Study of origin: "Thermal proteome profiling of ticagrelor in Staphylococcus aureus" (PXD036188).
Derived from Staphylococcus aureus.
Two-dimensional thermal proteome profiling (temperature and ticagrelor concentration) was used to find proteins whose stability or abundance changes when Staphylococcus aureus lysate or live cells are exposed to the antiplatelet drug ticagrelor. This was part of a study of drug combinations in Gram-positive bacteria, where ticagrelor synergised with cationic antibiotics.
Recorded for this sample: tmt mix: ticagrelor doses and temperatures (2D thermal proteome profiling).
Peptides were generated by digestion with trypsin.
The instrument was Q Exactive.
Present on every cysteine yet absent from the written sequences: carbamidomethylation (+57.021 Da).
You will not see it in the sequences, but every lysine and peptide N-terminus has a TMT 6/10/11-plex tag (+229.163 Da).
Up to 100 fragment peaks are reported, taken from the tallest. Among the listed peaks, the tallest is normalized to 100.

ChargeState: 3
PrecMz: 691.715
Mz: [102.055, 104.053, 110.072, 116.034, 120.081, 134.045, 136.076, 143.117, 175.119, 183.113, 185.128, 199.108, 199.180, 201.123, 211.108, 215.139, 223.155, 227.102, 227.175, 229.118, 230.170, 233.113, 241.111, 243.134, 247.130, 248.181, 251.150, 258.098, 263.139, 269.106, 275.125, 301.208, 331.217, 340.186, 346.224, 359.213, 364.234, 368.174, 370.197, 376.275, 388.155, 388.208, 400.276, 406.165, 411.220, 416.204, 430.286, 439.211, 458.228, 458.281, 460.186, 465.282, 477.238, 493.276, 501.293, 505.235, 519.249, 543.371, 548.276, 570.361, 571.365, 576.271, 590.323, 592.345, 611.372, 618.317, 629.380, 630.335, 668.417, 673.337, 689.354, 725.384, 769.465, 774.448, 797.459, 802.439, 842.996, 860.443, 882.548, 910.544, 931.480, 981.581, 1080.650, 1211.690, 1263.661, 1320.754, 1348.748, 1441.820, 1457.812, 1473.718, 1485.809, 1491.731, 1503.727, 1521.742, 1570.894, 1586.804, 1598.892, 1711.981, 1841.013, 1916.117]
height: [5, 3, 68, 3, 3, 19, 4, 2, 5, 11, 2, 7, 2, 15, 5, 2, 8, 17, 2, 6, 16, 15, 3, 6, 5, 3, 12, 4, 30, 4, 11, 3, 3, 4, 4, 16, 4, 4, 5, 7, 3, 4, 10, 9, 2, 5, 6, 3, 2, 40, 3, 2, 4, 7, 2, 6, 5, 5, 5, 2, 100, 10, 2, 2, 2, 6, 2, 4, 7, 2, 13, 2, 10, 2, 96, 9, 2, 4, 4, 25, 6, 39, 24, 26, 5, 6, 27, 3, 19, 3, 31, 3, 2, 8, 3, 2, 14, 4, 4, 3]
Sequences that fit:
1. EVLPEIAVMHHLIEVD	0.99
Formula: C91[13C]4H154N21[15N]O27S
Bond coverage: 15 of 15
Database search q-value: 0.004
Termini: one end was not made by the enzyme
Fragment assignments: 102.055 = immonium E, 104.053 = immonium M, 110.072 = immonium H, 116.034 = y1-18, 134.045 = y1, 185.128 = IA internal, 199.108 = PE-28 internal, 199.180 = LI-28 internal, 201.123 = EV-28 internal, 211.108 = EV-18 internal, 215.139 = EI-28 internal, 223.155 = HL-28 internal, 227.102 = PE internal, 227.175 = LI internal, 229.118 = EV internal, 230.170 = cleaved tag, 233.113 = y2, 241.111 = MH-28 internal, 243.134 = EI internal, 247.130 = HH-28 internal, 251.150 = HL internal, 269.106 = MH internal, 275.125 = HH internal, 331.217 = a1, 340.186 = LPE internal, 359.213 = b1, 364.234 = HLI internal, 368.174 = VMH internal, 388.208 = HHL internal, 406.165 = MHH internal, 411.220 = PEIA internal, 430.286 = a2, 439.211 = AVMH internal, 458.281 = b2, 493.276 = HLIE internal, 501.293 = HHLI internal, 505.235 = VMHH internal, 519.249 = MHHL internal, 543.371 = a3, 571.365 = b3, 668.417 = b4, 725.384 = y6, 769.465 = a5, 797.459 = b5, 882.548 = a6, 910.544 = b6, 981.581 = b7, 1080.650 = b8, 1211.690 = b9, 1320.754 = a10, 1348.748 = b10, 1457.812 = a11, 1485.809 = b11, 1570.894 = a12, 1598.892 = b12, 1711.981 = b13, 1841.013 = b14